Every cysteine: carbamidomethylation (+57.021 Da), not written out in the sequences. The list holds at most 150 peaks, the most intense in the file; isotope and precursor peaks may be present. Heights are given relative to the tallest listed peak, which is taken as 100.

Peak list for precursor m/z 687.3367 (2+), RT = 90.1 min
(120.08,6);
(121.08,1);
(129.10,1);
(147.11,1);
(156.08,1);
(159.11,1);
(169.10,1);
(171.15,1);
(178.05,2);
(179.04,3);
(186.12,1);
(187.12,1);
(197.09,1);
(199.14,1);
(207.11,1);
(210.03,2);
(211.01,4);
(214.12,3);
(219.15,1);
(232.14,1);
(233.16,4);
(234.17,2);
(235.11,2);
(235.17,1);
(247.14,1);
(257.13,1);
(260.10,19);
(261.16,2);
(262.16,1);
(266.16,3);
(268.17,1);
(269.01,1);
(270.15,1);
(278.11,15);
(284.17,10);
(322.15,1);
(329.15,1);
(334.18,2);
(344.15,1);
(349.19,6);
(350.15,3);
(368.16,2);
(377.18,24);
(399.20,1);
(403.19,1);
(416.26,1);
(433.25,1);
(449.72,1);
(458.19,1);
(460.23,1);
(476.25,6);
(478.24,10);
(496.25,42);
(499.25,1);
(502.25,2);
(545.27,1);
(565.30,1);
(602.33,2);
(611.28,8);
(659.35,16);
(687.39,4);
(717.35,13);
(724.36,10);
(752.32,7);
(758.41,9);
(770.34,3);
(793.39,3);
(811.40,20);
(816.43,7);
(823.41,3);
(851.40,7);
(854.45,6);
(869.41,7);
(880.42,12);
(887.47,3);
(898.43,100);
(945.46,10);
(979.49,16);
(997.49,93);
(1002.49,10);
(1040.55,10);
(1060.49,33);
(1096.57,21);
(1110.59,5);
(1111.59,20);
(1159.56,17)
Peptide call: [+43.0058]-SFVVSSLDPDHK
Certainty: high
Elemental formula: C60H92N16O21; Precursor mass error: -2.5 ppm; Matched intensity: 64%; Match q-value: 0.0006; Source protein: Tenascin-X (TNXB, P22105); Protein positions: 1211-1222; Species: Homo sapiens; Neutral mass: 1372.659 Da; Residues whose order the peaks leave open: S1-F2
Labelled peaks: imm F (120.08); imm F+i (121.08); y1-H2O (129.10); y1 (147.11); int VV-CO (171.15); int VV (199.14); int FV-CO (219.15); int FV (247.14); b2-H2O (260.10); y2-H2O (266.16); b2 (278.11); y2 (284.17); a3 (349.19); int PDH (350.15); b3 (377.18); y3 (399.20); y8^2 (449.72); b4 (476.25); y4-H2O (478.24); y4 (496.25); y9^2 (499.25); b5-H2O (545.27); y5 (611.28); y6 (724.36); y7 (811.40); y8-H2O (880.42); y8 (898.43); y9-H2O (979.49); y9 (997.49); y10 (1096.57)

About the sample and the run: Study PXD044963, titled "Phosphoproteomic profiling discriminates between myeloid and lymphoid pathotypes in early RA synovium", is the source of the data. Sample organism: Homo sapiens. The sample: material: synovial tissue biopsy; clinical group: rheumatoid arthritis, myeloid pathotype; treatment: none (treatment-naive); extract: total proteome. The protease used was trypsin. The instrument used was Q Exactive.